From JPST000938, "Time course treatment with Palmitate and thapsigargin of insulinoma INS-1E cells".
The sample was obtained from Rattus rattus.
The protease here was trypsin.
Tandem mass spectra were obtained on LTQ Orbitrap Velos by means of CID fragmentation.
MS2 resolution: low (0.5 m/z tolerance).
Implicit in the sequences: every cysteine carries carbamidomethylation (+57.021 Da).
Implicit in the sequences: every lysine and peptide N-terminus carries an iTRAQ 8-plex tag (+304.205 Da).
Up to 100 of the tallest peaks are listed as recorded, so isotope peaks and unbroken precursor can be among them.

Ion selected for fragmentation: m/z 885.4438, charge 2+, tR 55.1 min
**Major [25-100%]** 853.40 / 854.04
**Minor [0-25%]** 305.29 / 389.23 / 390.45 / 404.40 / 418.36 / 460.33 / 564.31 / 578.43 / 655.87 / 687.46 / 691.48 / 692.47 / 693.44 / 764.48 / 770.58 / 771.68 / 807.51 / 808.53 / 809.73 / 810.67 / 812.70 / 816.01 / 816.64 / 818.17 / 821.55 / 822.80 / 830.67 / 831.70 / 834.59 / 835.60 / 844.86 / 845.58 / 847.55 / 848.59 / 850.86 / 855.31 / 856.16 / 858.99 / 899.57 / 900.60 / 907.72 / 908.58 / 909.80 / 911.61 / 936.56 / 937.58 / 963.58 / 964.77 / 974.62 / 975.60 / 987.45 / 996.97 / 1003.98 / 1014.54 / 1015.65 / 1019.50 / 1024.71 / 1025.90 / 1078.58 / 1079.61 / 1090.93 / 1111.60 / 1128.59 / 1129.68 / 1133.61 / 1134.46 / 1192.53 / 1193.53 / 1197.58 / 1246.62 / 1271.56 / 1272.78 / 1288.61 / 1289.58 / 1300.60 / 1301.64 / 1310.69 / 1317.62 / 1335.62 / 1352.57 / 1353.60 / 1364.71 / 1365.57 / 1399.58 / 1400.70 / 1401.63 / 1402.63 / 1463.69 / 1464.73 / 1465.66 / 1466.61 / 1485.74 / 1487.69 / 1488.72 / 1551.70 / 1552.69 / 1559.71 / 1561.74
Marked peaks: 834.59 (y7) | 963.58 (y8 +E) | 1192.53 (y10 +ND) | 1352.57 (y11 +C) | 418.36 (b1 +L) | 807.51 (b4 +CND) | 936.56 (b5 +E) | 1465.66 (b10-NH3) | 808.53 (b4 iso1) | 937.58 (b5 iso1) | 964.77 (y8 iso1) | 1193.53 (y10 iso1) | 1353.60 (y11 iso1) | 1466.61 (b10-NH3 iso1)
Match: LCNDEM[Oxidation]NIATLR
Reliability: 90%
Modified residues: oxidation on M6
Chemical formula: C65[13C]7H124N21[15N]O25S2
Calculated monoisotopic mass: 1768.8755 Da
Precursor error: -1.4 ppm
Intensity explained: 15%
Neutral mass: 1768.873 Da
Stretches of unproven order: N3-D4, M6-R12